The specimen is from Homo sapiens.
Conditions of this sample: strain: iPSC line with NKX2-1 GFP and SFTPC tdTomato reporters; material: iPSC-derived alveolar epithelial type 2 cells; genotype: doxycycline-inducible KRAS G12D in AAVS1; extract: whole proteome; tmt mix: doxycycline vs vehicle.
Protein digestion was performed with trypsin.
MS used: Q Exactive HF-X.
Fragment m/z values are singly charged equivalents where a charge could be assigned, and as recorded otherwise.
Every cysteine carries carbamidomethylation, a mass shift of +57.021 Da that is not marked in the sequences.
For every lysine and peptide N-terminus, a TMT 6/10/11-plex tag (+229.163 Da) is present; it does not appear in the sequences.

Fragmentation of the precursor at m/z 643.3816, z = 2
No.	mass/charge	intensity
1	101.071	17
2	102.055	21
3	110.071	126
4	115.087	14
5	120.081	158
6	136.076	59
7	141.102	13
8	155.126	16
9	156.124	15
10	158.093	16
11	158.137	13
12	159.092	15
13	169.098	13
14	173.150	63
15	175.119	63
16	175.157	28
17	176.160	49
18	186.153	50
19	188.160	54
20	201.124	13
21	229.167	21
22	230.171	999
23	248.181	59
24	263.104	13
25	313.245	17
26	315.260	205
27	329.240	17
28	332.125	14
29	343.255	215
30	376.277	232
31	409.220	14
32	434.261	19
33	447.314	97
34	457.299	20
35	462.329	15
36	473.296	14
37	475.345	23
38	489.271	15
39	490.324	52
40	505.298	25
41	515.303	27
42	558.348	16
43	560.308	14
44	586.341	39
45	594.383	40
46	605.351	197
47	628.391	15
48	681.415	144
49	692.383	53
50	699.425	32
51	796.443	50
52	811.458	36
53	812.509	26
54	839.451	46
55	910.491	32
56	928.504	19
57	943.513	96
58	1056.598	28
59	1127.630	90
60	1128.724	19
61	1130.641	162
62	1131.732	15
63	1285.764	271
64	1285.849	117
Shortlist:
1. IFDSFAK (confidence 99%)
Calculated mass: 1284.7484 Da
Intensity explained: 66%
Bond coverage: 6 of 6
Source protein: DNA-directed RNA polymerase II subunit GRINL1A (POLR2M, P0CAP2)
Location: 51-57
Taxon: Homo sapiens
Order not shown by the fragments: none
Annotation:
- y(1) +K, 376.277
- y(2) +A, 447.314
- y(3) +F, 594.383
- y(4) +S, 681.415
- y(5) +D, 796.443
- y(6) +F, 943.513
- b(1) +I, 343.255
- b(2) +F, 490.324
- b(3) +D, 605.351
- b(4) +S, 692.383
- b(5) +F, 839.451
- b(6) +A, 910.491
- a(1), 315.260
- a(2), 462.329
- a(5), 811.458
- prec, 1285.764
- immonium F, 120.081
- tag ion, 230.171